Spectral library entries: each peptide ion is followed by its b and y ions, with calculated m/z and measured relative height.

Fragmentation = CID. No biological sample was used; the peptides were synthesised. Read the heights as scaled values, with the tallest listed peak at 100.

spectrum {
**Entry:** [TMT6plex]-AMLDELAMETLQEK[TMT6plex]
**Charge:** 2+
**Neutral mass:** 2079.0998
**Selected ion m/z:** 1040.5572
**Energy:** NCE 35
(660.359 100%) = b4
(1420.755 81%) = y10
(1178.629 64%) = y8
(973.523 62%) = b7
(789.401 60%) = b5
(1107.592 56%) = y7
(902.485 55%) = b6
(847.509 47%) = y5
(1233.606 47%) = b9
(976.551 39%) = y6
(1291.713 37%) = y9
(1104.563 32%) = b8
(376.276 27%) = y1
(1535.782 27%) = y11
(746.461 26%) = y4
(1704.839 23%) = b13
(633.377 20%) = y3
(505.318 19%) = y2
(432.248 18%) = b2
(1334.653 18%) = b10
(545.332 15%) = b3
(1575.796 15%) = b12
(1648.866 15%) = y12
(1779.907 11%) = y13
(1447.737 6%) = b11
(301.207 5%) = b1
(646.360 1%) = y9++
(768.395 1%) = y11++
}

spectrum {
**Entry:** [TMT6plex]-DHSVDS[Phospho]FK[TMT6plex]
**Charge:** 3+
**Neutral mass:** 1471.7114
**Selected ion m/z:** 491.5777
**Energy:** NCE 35
(452.723 100%) = y5++
(392.195 75%) = b5++
(376.276 52%) = y1
(569.288 51%) = b3
(482.256 32%) = b2
(523.344 21%) = y2
(334.682 17%) = b4++
(285.148 15%) = b3++
(475.695 12%) = b6++
(690.343 11%) = y3
(403.188 9%) = y4++
(668.357 9%) = b4
(805.369 7%) = y4
(241.632 5%) = b2++
(345.197 3%) = b1
(783.383 3%) = b5
(262.176 2%) = y2++
(549.229 2%) = b7++
(564.768 2%) = y7++
}

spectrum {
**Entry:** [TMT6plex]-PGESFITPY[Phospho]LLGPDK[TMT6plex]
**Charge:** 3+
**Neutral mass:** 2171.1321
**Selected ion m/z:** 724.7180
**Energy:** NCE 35
(606.317 100%) = y8++
(588.355 90%) = y3
(645.377 87%) = y4
(961.519 82%) = b7
(376.276 36%) = y1
(860.472 34%) = b6
(656.841 20%) = y9++
(713.383 16%) = y10++
(758.461 11%) = y5
(294.681 10%) = y3++
(491.303 7%) = y2
(747.387 7%) = b5
(830.433 7%) = y12++
(323.192 5%) = y4++
(379.734 5%) = y5++
(436.276 5%) = y6++
(513.287 5%) = b3
(557.791 5%) = y7++
(600.319 5%) = b4
(1584.791 5%) = b12
(871.545 3%) = y6
(1211.627 3%) = y8
(1301.602 3%) = b9
(1527.770 3%) = b11
(894.955 2%) = y13++
(1058.572 2%) = b8
(1414.686 2%) = b10
}

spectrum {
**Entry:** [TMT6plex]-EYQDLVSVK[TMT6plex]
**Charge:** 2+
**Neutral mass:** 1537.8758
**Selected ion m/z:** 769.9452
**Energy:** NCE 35
(376.276 100%) = y1
(562.376 70%) = y3
(475.344 39%) = y2
(445.281 36%) = y6++
(977.514 29%) = b6
(774.529 17%) = y5
(1163.615 17%) = b8
(1064.546 15%) = b7
(359.213 3%) = b1
(331.226 2%) = y4++
(661.445 1%) = y4
(765.362 1%) = b4
}

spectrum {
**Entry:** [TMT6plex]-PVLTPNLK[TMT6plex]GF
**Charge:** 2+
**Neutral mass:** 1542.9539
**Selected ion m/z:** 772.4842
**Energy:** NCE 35
(904.545 100%) = y6
(689.945 72%) = b9++
(640.423 62%) = b4
(661.434 54%) = b8++
(1005.593 50%) = y7
(539.375 46%) = b3
(426.291 36%) = b2
(1118.677 33%) = y8
(580.366 16%) = y3
(693.450 14%) = y4
(851.519 8%) = b6
(964.603 6%) = b7
(1217.745 6%) = y9
(807.493 3%) = y5
(559.842 2%) = y8++
(609.376 2%) = y9++
(327.223 1%) = b1
(452.776 1%) = y6++
(1321.861 1%) = b8
}

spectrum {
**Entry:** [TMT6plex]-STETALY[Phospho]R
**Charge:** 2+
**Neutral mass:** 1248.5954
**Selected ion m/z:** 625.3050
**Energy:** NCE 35
(832.461 100%) = b6
(703.317 83%) = y5
(547.292 78%) = b3
(719.377 66%) = b5
(1075.491 52%) = b7
(602.270 36%) = y4
(933.408 36%) = y7
(418.250 33%) = b2
(648.340 28%) = b4
(317.202 18%) = b1
(531.233 14%) = y3
(175.119 2%) = y1
}

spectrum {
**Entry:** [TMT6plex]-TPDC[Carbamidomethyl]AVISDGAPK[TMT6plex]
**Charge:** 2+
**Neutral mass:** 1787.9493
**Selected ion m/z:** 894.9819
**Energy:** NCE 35
(473.328 100%) = y2
(1188.577 99%) = b9
(601.387 88%) = y4
(543.298 41%) = b3
(1316.635 39%) = b11
(873.434 38%) = b6
(1246.666 33%) = y10
(1458.746 30%) = y12
(803.446 27%) = y6
(986.518 23%) = b7
(916.530 20%) = y7
(774.365 15%) = b5
(331.218 13%) = b1
(716.414 11%) = y5
(1245.598 11%) = b10
(1073.550 9%) = b8
(1015.599 8%) = y8
(376.276 6%) = y1
(544.366 6%) = y3
(703.328 5%) = b4
(1086.636 5%) = y9
(729.877 4%) = y12++
(681.350 2%) = y11++
(1361.693 1%) = y11
(1413.688 1%) = b12
}

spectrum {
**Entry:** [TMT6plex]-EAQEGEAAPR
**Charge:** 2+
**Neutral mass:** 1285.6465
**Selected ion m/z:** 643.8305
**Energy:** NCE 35
(873.415 100%) = b6
(414.246 98%) = y4
(1015.489 72%) = b8
(600.310 70%) = y6
(687.351 61%) = b4
(928.448 55%) = y9
(944.452 40%) = b7
(558.308 35%) = b3
(359.213 33%) = b1
(430.250 18%) = b2
(744.373 16%) = b5
(857.411 16%) = y8
(729.353 14%) = y7
(272.172 11%) = y2
(1112.542 9%) = b9
(343.209 6%) = y3
(543.289 3%) = y5
(429.209 2%) = y8++
}

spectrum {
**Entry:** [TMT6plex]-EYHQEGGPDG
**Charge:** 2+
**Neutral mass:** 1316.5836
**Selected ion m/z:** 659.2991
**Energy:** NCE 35
(621.783 100%) = b9++
(916.436 43%) = b5
(515.743 35%) = b7++
(1030.479 33%) = b7
(787.394 32%) = b4
(288.119 24%) = y3
(487.232 23%) = b6++
(522.276 21%) = b2
(458.722 18%) = b5++
(973.458 17%) = b6
(402.162 13%) = y5
(564.270 13%) = b8++
(345.140 12%) = y4
(531.205 9%) = y6
(359.213 8%) = b1
(796.322 4%) = y8
(959.385 2%) = y9
(480.196 1%) = y9++
}

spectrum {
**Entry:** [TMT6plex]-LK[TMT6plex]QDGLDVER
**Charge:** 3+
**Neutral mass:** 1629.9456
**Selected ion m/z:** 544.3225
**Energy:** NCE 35
(614.869 100%) = b7++
(472.302 81%) = b4++
(728.924 63%) = b9++
(403.230 46%) = y3
(688.362 41%) = y6
(664.403 19%) = b8++
(175.119 11%) = y1
(500.813 10%) = b5++
(644.857 10%) = y9++
(557.355 8%) = b6++
(414.789 7%) = b3++
(350.760 6%) = b2++
(343.254 3%) = b1
(518.257 2%) = y4
(803.389 2%) = y7
(931.448 1%) = y8
}